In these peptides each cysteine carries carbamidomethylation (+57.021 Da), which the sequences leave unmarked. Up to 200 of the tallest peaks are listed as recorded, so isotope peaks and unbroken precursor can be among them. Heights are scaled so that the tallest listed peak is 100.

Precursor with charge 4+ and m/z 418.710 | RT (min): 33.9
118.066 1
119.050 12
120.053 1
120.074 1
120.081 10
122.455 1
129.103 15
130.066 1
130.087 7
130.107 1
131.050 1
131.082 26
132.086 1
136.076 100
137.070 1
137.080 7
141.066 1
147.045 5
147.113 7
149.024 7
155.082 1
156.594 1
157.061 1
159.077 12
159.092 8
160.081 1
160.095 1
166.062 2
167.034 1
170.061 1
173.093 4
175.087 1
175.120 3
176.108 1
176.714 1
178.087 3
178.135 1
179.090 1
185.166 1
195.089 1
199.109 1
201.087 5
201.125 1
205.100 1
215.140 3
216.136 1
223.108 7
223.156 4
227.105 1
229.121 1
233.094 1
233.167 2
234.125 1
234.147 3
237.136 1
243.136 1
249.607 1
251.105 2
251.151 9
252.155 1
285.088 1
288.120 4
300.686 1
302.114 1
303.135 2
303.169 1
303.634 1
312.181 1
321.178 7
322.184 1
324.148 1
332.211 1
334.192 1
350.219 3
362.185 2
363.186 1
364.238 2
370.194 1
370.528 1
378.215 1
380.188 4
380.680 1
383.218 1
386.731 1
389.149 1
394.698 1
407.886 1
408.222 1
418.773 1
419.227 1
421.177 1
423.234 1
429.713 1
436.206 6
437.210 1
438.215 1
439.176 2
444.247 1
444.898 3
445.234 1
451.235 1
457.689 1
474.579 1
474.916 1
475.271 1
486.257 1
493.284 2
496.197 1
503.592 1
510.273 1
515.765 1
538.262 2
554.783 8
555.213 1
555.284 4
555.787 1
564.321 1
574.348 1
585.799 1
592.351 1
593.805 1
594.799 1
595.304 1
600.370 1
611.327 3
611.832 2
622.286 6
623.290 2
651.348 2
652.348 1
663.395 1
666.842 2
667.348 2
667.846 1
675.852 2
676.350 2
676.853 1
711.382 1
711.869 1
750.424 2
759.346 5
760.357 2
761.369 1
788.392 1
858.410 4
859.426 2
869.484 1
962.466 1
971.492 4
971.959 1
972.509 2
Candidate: YSAELHLVHWN(deam)SSK (confident)
Modified residues: deamidation on N11; Theoretical neutral mass: 1670.8053 Da; Share of listed intensity explained: 74%; Cleavages seen: 13 of 13; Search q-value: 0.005; Neutral mass: 1670.811 Da
Fragment annotation: {"136.076": "Y immonium", "131.082": "internal SA-CO", "129.103": "y1-H2O", "159.077": "internal SA", "251.151": "internal LH", "159.092": "W immonium", "554.783": "y9++", "321.178": "y3", "130.087": "y1-NH3", "137.080": "Y immonium 13C", "223.108": "a2", "147.113": "y1", "622.286": "y5", "436.206": "y4", "759.346": "y6", "201.087": "internal AE", "858.410": "y7", "971.492": "y8", "223.156": "internal LH-CO", "288.120": "internal SAE", "173.093": "internal AE-CO", "555.284": "y9++ 13C", "234.147": "y2", "611.327": "y10++", "215.140": "internal EL-CO", "350.219": "internal HLV", "675.852": "y11++", "364.238": "internal LHL", "611.832": "y10++ 13C", "667.348": "y11-H2O++ 13C", "303.135": "y5-NH3++", "623.290": "y5 13C", "676.350": "y11++ 13C", "666.842": "y11-H2O++", "439.176": "internal HWN(deam)", "251.105": "b2", "451.235": "internal AELH", "429.713": "y7++", "132.086": "internal SA-CO 13C", "303.634": "y5-NH3++ 13C", "322.184": "y3 13C", "474.916": "y12+++ 13C", "370.194": "y9+++", "503.592": "y13+++", "160.081": "internal SA 13C", "252.155": "internal LH 13C", "233.094": "b2-H2O", "237.136": "internal VH", "130.107": "y1-H2O 13C", "555.787": "y9++ 13C2", "243.136": "internal EL", "370.528": "y9+++ 13C", "407.886": "y10+++", "676.853": "y11++ 13C2", "141.066": "internal SA-H2O", "302.114": "internal WN(deam)", "474.579": "y12+++", "160.095": "W immonium 13C", "486.257": "y8++", "437.210": "y4 13C", "324.148": "internal HW", "389.149": "internal WN(deam)S", "216.136": "y2-H2O", "408.222": "y10+++ 13C", "667.846": "y11-H2O++ 13C2", "303.169": "y3-H2O"}

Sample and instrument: Proteolysis was carried out with trypsin. MS used: Q Exactive HF.